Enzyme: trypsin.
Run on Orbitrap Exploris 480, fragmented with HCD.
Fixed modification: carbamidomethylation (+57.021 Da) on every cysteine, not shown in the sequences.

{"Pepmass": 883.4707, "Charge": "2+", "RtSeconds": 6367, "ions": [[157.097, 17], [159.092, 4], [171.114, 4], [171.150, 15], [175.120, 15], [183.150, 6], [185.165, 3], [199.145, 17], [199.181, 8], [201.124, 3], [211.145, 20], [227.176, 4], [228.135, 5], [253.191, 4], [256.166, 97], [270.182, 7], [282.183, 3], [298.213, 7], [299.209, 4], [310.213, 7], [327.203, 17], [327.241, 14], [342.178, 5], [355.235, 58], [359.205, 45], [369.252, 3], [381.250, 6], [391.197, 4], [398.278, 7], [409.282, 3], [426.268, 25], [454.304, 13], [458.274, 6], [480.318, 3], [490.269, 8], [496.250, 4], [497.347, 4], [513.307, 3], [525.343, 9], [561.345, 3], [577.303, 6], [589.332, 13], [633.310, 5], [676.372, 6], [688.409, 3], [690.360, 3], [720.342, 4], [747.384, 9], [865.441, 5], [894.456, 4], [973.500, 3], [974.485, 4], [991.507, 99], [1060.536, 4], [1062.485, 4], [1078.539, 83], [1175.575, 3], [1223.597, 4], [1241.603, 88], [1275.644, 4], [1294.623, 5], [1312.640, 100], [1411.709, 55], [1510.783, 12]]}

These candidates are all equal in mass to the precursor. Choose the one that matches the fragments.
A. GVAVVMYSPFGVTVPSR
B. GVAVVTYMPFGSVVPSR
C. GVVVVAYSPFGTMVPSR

C, sequence GVVVVAYSPFGTMVPSR.

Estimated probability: 99%
Labelled peaks: 1312.640 (y12), 991.507 (y9), 256.166 (b3), 1241.603 (y11), 1078.539 (y10), 355.235 (b4), 1411.709 (y13), 359.205 (y3), 199.145 (int VV), 157.097 (b2), 171.150 (int VV-28), 175.120 (y1), 327.241 (a4), 454.304 (b5), 1510.783 (y14), 525.343 (b6), 747.384 (y7), 270.182 (int VVA), 298.213 (int VVV), 458.274 (y4), 342.178 (y3-17), 633.310 (int PFGTMV), 1294.623 (y12-18), 894.456 (y8), 1060.536 (y10-18), 497.347 (a6), 171.114 (int VA), 1223.597 (y11-18), 974.485 (y9-17), 690.360 (y6), 688.409 (b7), 973.500 (y9-18), 369.252 (int VVVA)